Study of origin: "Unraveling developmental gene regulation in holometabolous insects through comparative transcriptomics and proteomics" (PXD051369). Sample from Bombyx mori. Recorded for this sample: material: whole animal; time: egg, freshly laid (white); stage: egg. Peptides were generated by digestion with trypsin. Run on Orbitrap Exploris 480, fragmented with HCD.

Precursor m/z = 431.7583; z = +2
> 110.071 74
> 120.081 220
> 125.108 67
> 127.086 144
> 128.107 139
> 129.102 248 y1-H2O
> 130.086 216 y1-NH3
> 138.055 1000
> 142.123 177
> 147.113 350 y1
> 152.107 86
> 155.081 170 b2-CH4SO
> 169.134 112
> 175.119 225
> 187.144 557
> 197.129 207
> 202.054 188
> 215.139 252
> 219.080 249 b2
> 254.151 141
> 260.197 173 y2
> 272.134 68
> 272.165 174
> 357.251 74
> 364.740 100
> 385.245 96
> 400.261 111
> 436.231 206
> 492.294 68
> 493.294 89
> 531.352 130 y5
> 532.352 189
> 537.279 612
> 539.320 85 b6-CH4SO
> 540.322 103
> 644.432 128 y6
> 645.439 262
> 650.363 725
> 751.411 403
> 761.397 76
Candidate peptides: {"AM(+15.99)LSALLK": "90%"}
Elemental formula: C38H71N9O11S; Precursor error: +3.1 ppm; Bonds covered: 4 of 7; Order not shown by the fragments: A1-M2, S4-L6